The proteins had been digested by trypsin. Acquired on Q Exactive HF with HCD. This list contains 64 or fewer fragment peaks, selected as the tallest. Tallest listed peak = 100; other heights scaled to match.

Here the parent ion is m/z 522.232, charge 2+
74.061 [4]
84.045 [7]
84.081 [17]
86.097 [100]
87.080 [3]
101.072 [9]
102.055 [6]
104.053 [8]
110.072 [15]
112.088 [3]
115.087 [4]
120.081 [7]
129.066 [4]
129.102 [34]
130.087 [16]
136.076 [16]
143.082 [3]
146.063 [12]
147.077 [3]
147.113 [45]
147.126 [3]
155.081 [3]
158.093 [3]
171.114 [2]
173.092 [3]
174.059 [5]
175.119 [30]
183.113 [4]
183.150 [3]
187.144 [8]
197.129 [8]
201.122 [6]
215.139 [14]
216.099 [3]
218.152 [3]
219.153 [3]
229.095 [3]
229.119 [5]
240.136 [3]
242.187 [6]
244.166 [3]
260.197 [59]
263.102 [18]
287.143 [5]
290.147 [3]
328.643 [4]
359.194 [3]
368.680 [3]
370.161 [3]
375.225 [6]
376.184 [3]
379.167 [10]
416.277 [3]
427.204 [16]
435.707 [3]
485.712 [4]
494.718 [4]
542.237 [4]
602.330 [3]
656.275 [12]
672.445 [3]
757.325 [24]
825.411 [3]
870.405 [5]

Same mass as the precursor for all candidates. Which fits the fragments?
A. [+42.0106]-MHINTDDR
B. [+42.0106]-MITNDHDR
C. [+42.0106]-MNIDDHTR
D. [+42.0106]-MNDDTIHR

[+42.0106]-MITNDHDR, option B.

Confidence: 99%
Fragment ions:
Imm-T 74.061
Imm-L/I 86.097
Imm-M 104.053
Imm-H 110.072
Imm-R-NH3 112.088
a1 146.063
y1-NH3 158.093
b1 174.059
y1 175.119
int IT-CO 187.144
int IT-H2O 197.129
int IT 215.139
int TN 216.099
y4-NH3(2+) 263.102
b2 287.143
y2 290.147
y5(2+) 328.643
y6-H2O(2+) 370.161
y6(2+) 379.167
y3 427.204
y7(2+) 435.707
y4 542.237
y5 656.275
y6 757.325
y7 870.405